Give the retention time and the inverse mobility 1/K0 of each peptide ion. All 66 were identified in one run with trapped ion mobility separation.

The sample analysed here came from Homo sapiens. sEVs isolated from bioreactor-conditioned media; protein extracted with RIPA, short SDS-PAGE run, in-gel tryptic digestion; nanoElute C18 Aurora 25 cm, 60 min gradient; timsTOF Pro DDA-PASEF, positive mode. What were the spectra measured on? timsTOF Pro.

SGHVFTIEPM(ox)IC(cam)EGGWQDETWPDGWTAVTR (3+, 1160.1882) RT 49.0 min; 1/K0 = 1.059
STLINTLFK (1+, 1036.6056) RT 40.0 min; 1/K0 = 1.262
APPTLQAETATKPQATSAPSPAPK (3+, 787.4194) RT 19.8 min; 1/K0 = 0.922
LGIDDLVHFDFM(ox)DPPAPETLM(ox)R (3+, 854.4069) RT 52.4 min; 1/K0 = 0.933
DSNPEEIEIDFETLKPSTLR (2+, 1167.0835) RT 44.5 min; 1/K0 = 1.333
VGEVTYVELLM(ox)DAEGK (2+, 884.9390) RT 45.5 min; 1/K0 = 1.105
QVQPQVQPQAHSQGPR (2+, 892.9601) RT 10.8 min; 1/K0 = 1.081
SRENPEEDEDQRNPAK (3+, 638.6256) RT 9.3 min; 1/K0 = 0.833
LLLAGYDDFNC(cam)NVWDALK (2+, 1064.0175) RT 54.1 min; 1/K0 = 1.190
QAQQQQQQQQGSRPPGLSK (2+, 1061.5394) RT 9.9 min; 1/K0 = 1.140
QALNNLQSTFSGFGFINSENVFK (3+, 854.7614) RT 54.8 min; 1/K0 = 1.114
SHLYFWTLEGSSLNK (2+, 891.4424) RT 39.2 min; 1/K0 = 1.094
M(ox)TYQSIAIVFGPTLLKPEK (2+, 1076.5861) RT 45.8 min; 1/K0 = 1.300
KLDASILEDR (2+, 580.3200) RT 23.8 min; 1/K0 = 0.902
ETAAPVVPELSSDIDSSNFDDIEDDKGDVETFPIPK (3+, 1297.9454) RT 49.4 min; 1/K0 = 1.124
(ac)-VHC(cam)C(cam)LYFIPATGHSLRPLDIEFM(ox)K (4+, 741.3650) RT 44.4 min; 1/K0 = 0.928
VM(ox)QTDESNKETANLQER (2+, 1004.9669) RT 11.1 min; 1/K0 = 1.109
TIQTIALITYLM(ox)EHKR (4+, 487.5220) RT 39.2 min; 1/K0 = 0.767
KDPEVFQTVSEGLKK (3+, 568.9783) RT 24.5 min; 1/K0 = 0.852
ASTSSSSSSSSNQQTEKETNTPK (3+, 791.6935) RT 8.0 min; 1/K0 = 0.932
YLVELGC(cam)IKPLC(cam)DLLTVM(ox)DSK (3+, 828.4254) RT 52.7 min; 1/K0 = 0.944
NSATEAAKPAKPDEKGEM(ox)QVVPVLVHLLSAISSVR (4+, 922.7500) RT 53.0 min; 1/K0 = 1.085
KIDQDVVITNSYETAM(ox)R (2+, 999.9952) RT 24.1 min; 1/K0 = 1.137
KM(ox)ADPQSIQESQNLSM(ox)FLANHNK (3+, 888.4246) RT 28.6 min; 1/K0 = 1.037
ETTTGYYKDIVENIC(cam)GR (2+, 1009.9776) RT 35.0 min; 1/K0 = 1.163
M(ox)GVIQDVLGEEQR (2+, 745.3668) RT 33.4 min; 1/K0 = 0.992
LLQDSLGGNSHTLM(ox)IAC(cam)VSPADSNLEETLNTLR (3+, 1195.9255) RT 47.9 min; 1/K0 = 1.101
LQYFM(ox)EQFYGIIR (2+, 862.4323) RT 45.9 min; 1/K0 = 1.084
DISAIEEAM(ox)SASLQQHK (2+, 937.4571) RT 28.0 min; 1/K0 = 1.147
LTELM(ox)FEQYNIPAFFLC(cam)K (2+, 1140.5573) RT 57.1 min; 1/K0 = 1.218
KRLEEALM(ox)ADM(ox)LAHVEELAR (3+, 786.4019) RT 30.7 min; 1/K0 = 1.044
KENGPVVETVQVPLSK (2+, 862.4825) RT 26.7 min; 1/K0 = 1.083
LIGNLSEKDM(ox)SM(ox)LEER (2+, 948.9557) RT 22.2 min; 1/K0 = 1.151
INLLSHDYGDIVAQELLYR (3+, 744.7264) RT 49.5 min; 1/K0 = 0.898
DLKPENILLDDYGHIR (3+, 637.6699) RT 37.8 min; 1/K0 = 0.909
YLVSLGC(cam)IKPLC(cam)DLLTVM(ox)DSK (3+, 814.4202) RT 52.4 min; 1/K0 = 0.939
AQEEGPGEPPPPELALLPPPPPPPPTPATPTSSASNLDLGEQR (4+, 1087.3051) RT 48.7 min; 1/K0 = 1.282
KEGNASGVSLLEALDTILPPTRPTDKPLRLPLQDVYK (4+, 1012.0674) RT 52.9 min; 1/K0 = 1.101
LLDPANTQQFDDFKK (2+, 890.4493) RT 29.5 min; 1/K0 = 1.099
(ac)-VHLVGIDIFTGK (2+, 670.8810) RT 47.8 min; 1/K0 = 0.953
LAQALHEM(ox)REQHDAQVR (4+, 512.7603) RT 9.8 min; 1/K0 = 0.817
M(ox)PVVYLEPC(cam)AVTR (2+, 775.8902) RT 32.3 min; 1/K0 = 1.033
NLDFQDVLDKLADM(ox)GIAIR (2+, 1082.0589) RT 56.8 min; 1/K0 = 1.221
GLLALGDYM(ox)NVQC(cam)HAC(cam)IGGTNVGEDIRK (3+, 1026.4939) RT 35.2 min; 1/K0 = 1.096
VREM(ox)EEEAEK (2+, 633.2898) RT 8.9 min; 1/K0 = 0.916
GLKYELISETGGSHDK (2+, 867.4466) RT 19.6 min; 1/K0 = 1.082
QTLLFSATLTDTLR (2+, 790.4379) RT 46.9 min; 1/K0 = 1.058
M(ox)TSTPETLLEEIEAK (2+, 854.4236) RT 45.0 min; 1/K0 = 1.095
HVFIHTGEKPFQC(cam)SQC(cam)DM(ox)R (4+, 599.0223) RT 15.4 min; 1/K0 = 0.880
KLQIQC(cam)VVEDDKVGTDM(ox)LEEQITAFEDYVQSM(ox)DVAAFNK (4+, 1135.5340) RT 57.4 min; 1/K0 = 0.983
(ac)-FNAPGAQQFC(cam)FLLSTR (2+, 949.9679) RT 55.1 min; 1/K0 = 1.122
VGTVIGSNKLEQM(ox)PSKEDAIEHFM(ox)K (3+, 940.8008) RT 23.4 min; 1/K0 = 1.005
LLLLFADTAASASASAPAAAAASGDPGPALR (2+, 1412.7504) RT 50.9 min; 1/K0 = 1.388
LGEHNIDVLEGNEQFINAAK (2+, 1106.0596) RT 37.1 min; 1/K0 = 1.229
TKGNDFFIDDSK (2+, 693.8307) RT 21.6 min; 1/K0 = 0.962
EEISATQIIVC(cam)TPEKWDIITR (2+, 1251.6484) RT 45.8 min; 1/K0 = 1.302
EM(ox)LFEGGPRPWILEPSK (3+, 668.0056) RT 40.5 min; 1/K0 = 0.863
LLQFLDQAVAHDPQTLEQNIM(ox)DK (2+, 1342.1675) RT 44.1 min; 1/K0 = 1.358
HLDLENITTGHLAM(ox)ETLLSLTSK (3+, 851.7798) RT 47.8 min; 1/K0 = 0.939
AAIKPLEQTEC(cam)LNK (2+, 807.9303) RT 19.9 min; 1/K0 = 1.043
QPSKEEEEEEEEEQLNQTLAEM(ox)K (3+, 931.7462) RT 26.3 min; 1/K0 = 0.942
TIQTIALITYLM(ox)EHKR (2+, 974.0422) RT 39.2 min; 1/K0 = 1.239
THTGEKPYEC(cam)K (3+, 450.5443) RT 8.2 min; 1/K0 = 0.765
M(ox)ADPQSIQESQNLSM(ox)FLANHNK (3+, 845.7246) RT 32.5 min; 1/K0 = 0.962
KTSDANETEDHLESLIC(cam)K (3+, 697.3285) RT 26.9 min; 1/K0 = 0.896
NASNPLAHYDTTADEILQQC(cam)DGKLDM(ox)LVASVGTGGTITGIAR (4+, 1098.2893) RT 53.8 min; 1/K0 = 1.253